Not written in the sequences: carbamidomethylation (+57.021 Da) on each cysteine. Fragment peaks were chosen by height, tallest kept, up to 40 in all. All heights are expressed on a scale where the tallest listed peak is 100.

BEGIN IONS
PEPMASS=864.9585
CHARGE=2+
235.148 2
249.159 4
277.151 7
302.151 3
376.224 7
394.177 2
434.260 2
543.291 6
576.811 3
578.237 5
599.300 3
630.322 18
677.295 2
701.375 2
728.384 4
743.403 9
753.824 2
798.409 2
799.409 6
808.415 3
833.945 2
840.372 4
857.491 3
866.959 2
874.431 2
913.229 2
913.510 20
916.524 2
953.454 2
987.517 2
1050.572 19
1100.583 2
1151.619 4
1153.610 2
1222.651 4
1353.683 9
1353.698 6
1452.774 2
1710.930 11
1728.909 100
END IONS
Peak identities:
543.291	y5
630.322	y6
743.403	y7
913.510	y9
1050.572	y10
1151.619	y11
1222.651	y12
1353.698	y13
1452.774	y14
808.415	y15^2
277.151	b2
376.224	b3
799.409	y15-H2O^2
798.409	b7-H2O
249.159	a2
1728.909	p
Proposed peptides:
  IYVMATHGILSAEAPR 99%
Chemical formula: C77H125N21O22S
Theoretical neutral mass: 1727.9029 Da
Precursor error: -0.2 ppm
Share of listed intensity explained: 74%
Backbone bonds with an ion: 10 of 15
Observed mass: 1727.902 Da
Residues the ladder does not order: G8-I9, A12-R16

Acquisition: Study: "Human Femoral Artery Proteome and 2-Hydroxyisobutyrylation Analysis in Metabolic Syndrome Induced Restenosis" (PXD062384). Source organism: Homo sapiens. Proteolytic enzyme: trypsin. Spectra from timsTOF Pro. Charge deconvolution was applied to those fragments whose charge was readable.